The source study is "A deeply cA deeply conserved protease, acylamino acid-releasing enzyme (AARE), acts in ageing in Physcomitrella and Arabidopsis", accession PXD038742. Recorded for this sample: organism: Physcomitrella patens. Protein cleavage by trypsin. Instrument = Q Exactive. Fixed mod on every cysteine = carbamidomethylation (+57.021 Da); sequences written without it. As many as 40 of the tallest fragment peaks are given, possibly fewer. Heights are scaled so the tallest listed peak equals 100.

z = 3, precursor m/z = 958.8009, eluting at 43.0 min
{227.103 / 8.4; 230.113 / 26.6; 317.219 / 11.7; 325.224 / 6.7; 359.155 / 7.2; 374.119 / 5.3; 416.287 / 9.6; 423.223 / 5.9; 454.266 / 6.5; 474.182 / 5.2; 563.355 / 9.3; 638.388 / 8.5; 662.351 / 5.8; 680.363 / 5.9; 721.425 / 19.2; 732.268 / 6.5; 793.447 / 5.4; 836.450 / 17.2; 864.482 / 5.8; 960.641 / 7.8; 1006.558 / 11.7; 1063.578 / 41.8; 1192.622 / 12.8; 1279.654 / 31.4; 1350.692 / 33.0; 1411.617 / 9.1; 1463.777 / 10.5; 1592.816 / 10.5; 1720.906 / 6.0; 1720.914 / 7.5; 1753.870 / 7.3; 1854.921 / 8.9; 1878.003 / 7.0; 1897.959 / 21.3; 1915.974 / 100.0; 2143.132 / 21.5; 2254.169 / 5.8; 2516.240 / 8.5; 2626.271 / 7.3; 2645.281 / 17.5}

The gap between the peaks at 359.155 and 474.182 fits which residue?
The peaks are 115.027 apart, matching aspartate (D) with residue mass 115.027.

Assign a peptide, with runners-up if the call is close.
  TQEDEEPEPVKEIASEGGLDSAFVGLK [0.99]

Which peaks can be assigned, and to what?
internal EP = 227.103, b2 = 230.113, y3 = 317.219, internal PVK = 325.224, b3 = 359.155, internal EDE = 374.119, y4 = 416.287, internal PEPV = 423.223, internal EPVK = 454.266, b4 = 474.182, y5 = 563.355, internal PVKEIA = 638.388, internal PEPVKE = 680.363, y7 = 721.425, b6 = 732.268, y8 = 836.450, y10 = 1006.558, y11 = 1063.578, y12 = 1192.622, y13 = 1279.654, y14 = 1350.692, b12 = 1411.617, y15 = 1463.777, y16 = 1592.816, y17 = 1720.914, y21 = 2143.132, y22-H2O = 2254.169, y24 = 2516.240, y25 = 2645.281

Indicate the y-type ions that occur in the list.
y3, y4, y5, y7, y8, y10, y11, y12, y13, y14, y15, y16, y17, y21, y24 and y25.

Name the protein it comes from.
Eukaryotic translation initiation factor 2 subunit beta (LOC112278435, A9TPF7, Physcomitrium patens), residues 37 to 63.

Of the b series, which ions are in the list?
b2, b3, b4, b6 and b12.

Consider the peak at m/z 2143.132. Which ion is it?
The ion at m/z 2143.132 is y21, corresponding to the last 21 residues (PEPVKEIASEGGLDSAFVGLK), charge 1+.